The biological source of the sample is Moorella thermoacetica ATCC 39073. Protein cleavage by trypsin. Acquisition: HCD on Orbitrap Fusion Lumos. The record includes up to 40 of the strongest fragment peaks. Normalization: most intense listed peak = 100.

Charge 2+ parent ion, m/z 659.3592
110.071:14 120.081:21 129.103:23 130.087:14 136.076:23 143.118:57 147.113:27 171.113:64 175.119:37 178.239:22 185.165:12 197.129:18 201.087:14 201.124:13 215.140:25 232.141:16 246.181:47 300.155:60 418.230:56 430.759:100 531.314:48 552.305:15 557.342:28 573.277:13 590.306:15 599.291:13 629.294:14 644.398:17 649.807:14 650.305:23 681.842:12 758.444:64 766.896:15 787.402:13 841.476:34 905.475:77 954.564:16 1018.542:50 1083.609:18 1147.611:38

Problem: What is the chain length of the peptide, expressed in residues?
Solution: Number of residues: 12.

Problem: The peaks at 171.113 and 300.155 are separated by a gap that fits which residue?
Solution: Taking the difference yields 129.042, in agreement with glutamate (E), residue mass 129.043.

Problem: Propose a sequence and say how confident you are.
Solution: VAEIM(ox)NLIGDVK
ID confidence: 0.99

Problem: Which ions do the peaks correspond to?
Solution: 129.103: y1-H2O; 130.087: y1-NH3; 143.118: a2; 147.113: y1; 171.113: b2; 201.087: internal AE; 246.181: y2; 300.155: b3; 418.230: y4; 531.314: y5; 644.398: y6; 758.444: y7; 787.402: b7; 841.476: y8-CH4SO; 905.475: y8; 954.564: y9-CH4SO; 1083.609: y10-CH4SO; 1147.611: y10

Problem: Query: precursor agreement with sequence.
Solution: Since the calculated m/z is 659.3578, the error works out to +2.2 ppm.

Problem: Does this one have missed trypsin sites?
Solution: No, none.

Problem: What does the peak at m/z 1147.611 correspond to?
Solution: m/z 1147.611 is labelled y10, which refers to the last 10 residues (EIMNLIGDVK), charge 1+.

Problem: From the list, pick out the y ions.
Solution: y1, y2, y4, y5, y6, y7, y8 and y10.